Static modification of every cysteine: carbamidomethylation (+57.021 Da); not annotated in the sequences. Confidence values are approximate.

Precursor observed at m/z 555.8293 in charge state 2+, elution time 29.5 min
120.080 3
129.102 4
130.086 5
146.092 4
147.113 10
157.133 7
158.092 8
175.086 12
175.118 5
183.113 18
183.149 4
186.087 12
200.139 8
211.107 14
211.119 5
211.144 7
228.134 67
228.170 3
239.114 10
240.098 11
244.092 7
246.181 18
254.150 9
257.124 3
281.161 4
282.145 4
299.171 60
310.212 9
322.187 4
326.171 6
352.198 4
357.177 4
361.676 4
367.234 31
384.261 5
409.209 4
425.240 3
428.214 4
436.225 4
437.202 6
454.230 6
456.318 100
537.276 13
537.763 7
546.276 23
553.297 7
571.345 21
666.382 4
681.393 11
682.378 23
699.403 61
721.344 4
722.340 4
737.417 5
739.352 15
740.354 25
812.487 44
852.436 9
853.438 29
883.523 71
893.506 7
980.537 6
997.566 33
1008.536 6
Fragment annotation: 147.113 = y(1) +K, 246.181 = y(2) +V, 456.318 = y(4) +PI, 571.345 = y(5) +D, 699.403 = y(6) +Q, 812.487 = y(7) +I, 883.523 = y(8) +A, 997.566 = y(9) +N, 228.134 = b(2) +IN, 299.171 = b(3) +A, 129.102 = y(1)-H2O, 130.086 = y(1)-NH3, 228.170 = y(2)-H2O, 681.393 = y(6)-H2O, 682.378 = y(6)-NH3, 980.537 = y(9)-NH3, 211.107 = b(2)-NH3, 281.161 = b(3)-H2O, 282.145 = b(3)-NH3, 200.139 = a(2), 158.092 = internal-NA-CO, 183.149 = internal-PI-CO, 186.087 = internal-NA, 211.144 = internal-PI, 244.092 = internal-QD, 310.212 = internal-PIV, 326.171 = internal-DPI, 357.177 = internal-IQD, 425.240 = internal-DPIV, 428.214 = internal-AIQD, 454.230 = internal-IQDP
Interpretation: INAIQDPIVK
Estimated probability: 99%
Mods: none; Formula: C50H87N13O15; Error: -0.4 ppm; Backbone bonds with an ion: 8 of 9; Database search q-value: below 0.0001; Organism: Flavobacterium johnsoniae; Measured neutral mass: 1109.644 Da; Order taken from the database: P7-I8

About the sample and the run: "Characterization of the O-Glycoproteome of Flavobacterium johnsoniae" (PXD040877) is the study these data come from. Organism: Flavobacterium johnsoniae UW101. Conditions of this sample: strain: UW101; extract: SDS-PAGE gel bands, trypsin digest. Enzyme used for proteolysis: trypsin. Spectra from Orbitrap Fusion Lumos.